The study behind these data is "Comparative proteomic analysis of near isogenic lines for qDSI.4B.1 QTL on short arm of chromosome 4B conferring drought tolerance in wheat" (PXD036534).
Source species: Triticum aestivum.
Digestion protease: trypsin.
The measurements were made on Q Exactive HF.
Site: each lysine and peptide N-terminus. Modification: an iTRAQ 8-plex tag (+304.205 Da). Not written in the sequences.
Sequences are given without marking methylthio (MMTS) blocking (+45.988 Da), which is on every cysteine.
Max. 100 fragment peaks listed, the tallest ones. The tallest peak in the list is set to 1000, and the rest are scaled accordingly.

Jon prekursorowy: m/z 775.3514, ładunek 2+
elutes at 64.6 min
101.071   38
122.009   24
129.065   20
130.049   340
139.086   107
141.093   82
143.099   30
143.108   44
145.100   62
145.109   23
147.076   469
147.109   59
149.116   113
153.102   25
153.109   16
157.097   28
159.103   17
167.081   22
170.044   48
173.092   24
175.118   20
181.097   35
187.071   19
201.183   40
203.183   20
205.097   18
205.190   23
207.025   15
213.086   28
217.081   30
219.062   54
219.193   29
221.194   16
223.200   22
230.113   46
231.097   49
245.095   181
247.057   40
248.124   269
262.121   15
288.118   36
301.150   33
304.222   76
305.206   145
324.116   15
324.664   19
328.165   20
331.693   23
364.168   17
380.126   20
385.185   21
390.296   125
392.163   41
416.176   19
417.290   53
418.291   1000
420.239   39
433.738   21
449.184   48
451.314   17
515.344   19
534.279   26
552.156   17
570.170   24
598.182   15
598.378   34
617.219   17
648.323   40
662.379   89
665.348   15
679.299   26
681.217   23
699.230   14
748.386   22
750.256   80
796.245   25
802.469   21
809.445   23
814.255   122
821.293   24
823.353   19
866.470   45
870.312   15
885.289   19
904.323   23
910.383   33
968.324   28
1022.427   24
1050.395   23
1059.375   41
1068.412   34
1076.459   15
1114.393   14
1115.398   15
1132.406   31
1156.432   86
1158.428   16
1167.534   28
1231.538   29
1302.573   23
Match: LPM[Oxidation]FGCTDATQ
Match probability: 0.99
Modifications: oxidation on M3; Share of listed intensity explained: 59%; Bond coverage: 8 of 10; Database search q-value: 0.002; Cleavage: one end was not made by the enzyme; Order not shown by the fragments: C6-D8
Interpreted peaks:
147.076  y1
248.124  y2
1132.406  y10
418.291  b1
515.344  b2
662.379  b3
809.445  b4
866.470  b5
1231.538  b8
1302.573  b9
129.065  y1-H2O
130.049  y1-NH3
230.113  y2-H2O
231.097  y2-NH3
301.150  y3-H2O
416.176  y4-H2O
870.312  y8-H2O
1068.412  y10-CH4SO
1114.393  y10-H2O
598.378  b3-CH4SO
802.469  b5-CH4SO
1167.534  b8-CH4SO
390.296  a1
173.092  internal-AT
187.071  internal-DA
205.097  internal-FG
207.025  internal-GC
217.081  internal-TD
245.095  internal-PM[Oxidation]
288.118  internal-TDA
392.163  internal-PM[Oxidation]F
449.184  internal-PM[Oxidation]FG
598.182  internal-PM[Oxidation]FGC
699.230  internal-PM[Oxidation]FGCT
101.071  immonium Q
1115.398  y10-H2O 13C